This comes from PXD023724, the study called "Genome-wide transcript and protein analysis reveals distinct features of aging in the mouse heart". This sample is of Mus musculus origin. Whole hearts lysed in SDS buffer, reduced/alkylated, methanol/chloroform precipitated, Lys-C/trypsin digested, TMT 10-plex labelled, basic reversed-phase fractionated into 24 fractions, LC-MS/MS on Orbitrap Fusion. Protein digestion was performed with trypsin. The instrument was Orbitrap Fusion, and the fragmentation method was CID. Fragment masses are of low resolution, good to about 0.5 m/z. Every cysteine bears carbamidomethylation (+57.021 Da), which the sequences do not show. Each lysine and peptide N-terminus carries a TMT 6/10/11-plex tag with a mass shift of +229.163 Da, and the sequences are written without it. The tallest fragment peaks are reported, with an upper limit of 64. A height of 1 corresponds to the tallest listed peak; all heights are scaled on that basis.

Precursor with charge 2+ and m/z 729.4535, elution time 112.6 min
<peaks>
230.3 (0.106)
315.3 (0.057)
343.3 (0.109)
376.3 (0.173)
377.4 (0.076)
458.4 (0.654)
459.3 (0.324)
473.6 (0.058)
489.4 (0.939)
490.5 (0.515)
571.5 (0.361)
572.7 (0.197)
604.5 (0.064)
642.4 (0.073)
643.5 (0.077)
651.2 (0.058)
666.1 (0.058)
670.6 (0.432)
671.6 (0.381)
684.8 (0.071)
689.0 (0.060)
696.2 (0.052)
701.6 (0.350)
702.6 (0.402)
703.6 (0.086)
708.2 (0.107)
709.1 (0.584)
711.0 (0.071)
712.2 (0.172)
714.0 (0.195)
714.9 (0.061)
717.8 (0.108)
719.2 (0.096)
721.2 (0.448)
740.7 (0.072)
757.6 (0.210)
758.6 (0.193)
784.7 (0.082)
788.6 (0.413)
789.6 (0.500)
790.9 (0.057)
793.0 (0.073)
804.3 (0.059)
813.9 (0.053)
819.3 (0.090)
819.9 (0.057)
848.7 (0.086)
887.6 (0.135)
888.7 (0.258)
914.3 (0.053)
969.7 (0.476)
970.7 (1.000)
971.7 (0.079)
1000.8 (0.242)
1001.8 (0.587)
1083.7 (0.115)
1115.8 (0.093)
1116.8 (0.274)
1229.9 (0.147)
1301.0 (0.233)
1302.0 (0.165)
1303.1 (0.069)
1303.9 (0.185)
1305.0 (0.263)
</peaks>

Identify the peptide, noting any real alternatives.
LDLVSPDLK
Confidence: 99%

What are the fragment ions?
489.4  y2
458.4  b2
969.7  b7
670.6  b4
788.6  y5
571.5  b3
701.6  y4
1000.8  y7
757.6  b5
376.3  y1
887.6  y6
343.3  b1
1115.8  y8
604.5  y3
315.3  a1

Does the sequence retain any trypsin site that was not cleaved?
Zero missed sites.

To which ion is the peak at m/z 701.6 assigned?
The peak at m/z 701.6 is assigned to y4, which represents the last 4 residues (PDLK), charge 1+.